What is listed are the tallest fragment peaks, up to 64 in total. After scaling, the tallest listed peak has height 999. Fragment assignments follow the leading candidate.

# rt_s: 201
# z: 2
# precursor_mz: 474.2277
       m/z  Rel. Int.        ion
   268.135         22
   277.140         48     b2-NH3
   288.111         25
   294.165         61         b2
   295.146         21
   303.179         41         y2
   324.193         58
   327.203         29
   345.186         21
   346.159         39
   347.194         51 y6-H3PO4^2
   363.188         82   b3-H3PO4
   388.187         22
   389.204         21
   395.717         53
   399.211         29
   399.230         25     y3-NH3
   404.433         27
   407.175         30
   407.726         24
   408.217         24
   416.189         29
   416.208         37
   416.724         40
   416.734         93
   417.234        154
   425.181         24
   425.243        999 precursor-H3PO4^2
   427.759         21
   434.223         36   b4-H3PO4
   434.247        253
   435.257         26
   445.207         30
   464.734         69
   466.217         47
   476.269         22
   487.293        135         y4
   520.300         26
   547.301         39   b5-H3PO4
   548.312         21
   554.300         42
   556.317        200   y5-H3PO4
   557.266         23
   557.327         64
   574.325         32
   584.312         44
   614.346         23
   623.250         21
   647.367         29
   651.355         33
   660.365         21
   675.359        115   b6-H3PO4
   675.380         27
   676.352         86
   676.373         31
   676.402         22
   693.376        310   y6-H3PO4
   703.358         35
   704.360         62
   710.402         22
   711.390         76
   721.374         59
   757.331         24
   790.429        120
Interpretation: RHS(ph)ALQR [0.99]
Mods: phosphorylation on S3
Molecular formula: C35H63N16O13P
Monoisotopic mass: 946.4498 Da
Explained intensity: 49%
Backbone bonds with an ion: 3 of 6
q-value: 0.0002
Protein's organism: Homo sapiens
Order not shown by the fragments: R1-H2, A4-L5, Q6-R7

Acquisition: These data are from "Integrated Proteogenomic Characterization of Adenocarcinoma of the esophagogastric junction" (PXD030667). Sample species: Homo sapiens. The protease used was trypsin. The peptides were measured on autoflex.